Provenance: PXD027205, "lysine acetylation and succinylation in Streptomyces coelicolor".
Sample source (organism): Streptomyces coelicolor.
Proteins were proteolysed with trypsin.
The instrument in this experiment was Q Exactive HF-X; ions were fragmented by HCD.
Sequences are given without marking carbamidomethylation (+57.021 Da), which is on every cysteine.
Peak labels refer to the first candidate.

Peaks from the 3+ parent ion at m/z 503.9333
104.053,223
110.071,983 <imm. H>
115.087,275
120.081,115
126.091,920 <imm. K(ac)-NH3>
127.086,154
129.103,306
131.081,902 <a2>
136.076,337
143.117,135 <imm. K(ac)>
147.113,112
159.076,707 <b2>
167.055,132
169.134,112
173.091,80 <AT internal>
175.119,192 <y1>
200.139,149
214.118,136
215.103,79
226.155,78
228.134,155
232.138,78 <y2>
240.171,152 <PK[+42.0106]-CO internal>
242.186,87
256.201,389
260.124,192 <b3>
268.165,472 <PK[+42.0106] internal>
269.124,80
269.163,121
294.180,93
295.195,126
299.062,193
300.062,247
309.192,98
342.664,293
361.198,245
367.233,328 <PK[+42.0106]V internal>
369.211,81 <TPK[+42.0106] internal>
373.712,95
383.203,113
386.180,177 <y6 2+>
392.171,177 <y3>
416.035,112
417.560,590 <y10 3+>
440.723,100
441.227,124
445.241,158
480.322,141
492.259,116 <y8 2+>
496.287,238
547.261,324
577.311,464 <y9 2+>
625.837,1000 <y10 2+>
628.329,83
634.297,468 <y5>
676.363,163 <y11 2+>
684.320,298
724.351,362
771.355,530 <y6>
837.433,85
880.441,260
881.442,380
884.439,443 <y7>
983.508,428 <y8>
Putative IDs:
1) SATPK[+42.0106]VLHELCGR | 99%
Modifications: acetylation on K5
Molecular formula: C64H108N20O20S
Matched intensity: 58%
Backbone bonds with an ion: 10 of 12
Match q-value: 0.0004
Source protein: Bifunctional protein GlmU (glmU, Q8CJX6)
Residues whose order the peaks leave open: S1-A2, E9-L10